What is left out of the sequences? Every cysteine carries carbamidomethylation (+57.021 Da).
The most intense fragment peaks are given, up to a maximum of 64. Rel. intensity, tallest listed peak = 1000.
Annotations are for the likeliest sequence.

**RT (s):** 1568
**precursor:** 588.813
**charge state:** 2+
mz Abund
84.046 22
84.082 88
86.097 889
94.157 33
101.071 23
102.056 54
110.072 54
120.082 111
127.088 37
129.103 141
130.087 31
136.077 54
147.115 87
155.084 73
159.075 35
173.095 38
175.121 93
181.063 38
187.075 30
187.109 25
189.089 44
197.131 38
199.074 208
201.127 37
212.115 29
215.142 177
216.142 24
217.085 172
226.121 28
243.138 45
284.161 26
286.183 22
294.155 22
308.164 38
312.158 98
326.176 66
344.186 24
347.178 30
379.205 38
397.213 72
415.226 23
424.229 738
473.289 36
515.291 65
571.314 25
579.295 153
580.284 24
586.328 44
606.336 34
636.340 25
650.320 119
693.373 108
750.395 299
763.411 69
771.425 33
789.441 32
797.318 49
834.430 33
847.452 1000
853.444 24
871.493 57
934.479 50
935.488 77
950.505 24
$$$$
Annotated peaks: 84.046 (imm E-H2O) | 86.097 (imm L/I) | 102.056 (a1) | 127.088 (int(PG-CO)) | 136.077 (imm Y) | 155.084 (int(PG)) | 175.121 (y1) | 189.089 (a2) | 199.074 (b2-H2O) | 201.127 (int(SI)) | 217.085 (b2) | 312.158 (b3-H2O) | 424.229 (y8++) | 473.289 (y4) | 515.291 (y10-H2O++) | 693.373 (y6) | 750.395 (y7) | 847.452 (y8)
Rank 1: ESIPGGYNALR
Match probability: 99%
Chemical formula: C51H81N15O17; Explained intensity: 64%; Bond coverage: 6 of 10; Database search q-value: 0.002; Measured neutral mass: 1175.611 Da; Specificity: one end was not made by the enzyme

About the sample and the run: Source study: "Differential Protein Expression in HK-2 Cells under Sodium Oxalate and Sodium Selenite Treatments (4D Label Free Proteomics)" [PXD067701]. The sample was prepared from Homo sapiens. Sample details: strain: HK-2; material: cells. Enzyme: trypsin. Setup: Q Exactive, HCD.